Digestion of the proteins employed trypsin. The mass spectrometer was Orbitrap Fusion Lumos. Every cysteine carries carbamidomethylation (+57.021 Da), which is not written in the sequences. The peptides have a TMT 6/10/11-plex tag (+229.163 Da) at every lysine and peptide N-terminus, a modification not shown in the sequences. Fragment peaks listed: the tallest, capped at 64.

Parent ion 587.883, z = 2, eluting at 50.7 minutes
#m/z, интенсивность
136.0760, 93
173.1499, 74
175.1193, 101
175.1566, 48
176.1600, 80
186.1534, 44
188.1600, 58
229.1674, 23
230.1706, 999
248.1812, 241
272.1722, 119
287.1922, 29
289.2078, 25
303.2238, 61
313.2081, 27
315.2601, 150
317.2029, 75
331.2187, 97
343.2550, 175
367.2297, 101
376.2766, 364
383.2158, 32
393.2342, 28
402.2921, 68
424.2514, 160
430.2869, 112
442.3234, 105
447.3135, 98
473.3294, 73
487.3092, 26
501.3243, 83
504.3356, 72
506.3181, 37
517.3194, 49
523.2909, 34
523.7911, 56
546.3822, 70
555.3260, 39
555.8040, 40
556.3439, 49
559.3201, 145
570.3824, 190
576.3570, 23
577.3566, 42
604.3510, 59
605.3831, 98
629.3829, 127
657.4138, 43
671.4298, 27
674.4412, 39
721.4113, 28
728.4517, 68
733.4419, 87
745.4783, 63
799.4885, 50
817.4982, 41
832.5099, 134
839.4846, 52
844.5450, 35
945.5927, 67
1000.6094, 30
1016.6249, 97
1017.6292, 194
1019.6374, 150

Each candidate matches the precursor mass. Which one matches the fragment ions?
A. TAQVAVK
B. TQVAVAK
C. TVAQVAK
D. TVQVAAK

Option C: TVAQVAK. Count of matched b and y ions: 6 for A, 8 for B, 12 for C and 9 for D.

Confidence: confident
Labelled peaks:
- 230.1706: intact tag
- 303.2238: a1
- 331.2187: b1
- 376.2766: y1
- 402.2921: a2
- 430.2869: b2
- 447.3135: y2
- 473.3294: a3
- 501.3243: b3
- 546.3822: y3
- 629.3829: b4
- 657.4138: y4-NH3
- 674.4412: y4
- 728.4517: b5
- 745.4783: y5
- 799.4885: b6
- 844.5450: y6